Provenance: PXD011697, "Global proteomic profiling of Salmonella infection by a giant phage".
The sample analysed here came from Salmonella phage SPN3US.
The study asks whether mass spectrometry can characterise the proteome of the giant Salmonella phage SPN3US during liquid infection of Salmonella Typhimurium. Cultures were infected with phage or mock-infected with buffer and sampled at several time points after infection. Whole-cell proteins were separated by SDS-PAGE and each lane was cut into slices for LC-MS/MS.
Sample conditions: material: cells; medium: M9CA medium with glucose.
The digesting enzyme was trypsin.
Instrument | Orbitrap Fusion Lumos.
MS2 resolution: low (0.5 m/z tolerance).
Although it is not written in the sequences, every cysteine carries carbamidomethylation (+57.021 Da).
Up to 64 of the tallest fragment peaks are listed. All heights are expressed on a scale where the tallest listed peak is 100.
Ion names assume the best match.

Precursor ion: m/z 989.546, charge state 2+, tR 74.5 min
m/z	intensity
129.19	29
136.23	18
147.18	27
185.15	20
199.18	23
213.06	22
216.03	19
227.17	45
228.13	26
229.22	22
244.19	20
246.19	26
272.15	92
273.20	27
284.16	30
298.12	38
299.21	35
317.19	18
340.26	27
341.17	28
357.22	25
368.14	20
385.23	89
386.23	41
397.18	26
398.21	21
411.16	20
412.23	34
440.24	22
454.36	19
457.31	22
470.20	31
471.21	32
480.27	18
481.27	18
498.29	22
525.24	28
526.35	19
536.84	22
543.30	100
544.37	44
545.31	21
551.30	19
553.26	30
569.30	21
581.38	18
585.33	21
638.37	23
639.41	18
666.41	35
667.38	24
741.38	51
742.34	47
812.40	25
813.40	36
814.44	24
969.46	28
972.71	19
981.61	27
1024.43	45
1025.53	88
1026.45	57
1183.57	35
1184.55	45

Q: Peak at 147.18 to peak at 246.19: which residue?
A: Gap: 99.01 | Match: valine (V) | Residue mass: 99.07

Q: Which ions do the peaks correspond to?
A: 147.18 -> y1+ | 246.19 -> y2+ | 317.19 -> y3+ | 543.30 -> y5+ | 741.38 -> y7+ | 812.40 -> y8+ | 1024.43 -> y10+ | 272.15 -> b3+ | 385.23 -> b4+ | 498.29 -> b5+ | 569.30 -> b6+ | 525.24 -> y5-H2O+ | 480.27 -> b5-H2O+ | 551.30 -> b6-H2O+ | 666.41 -> b7-NH3+ | 244.19 -> a3+ | 357.22 -> a4+ | 544.37 -> y5+ M+1

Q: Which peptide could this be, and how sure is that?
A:
  TGILLANLGTPDAPTPEAVK, probability 99%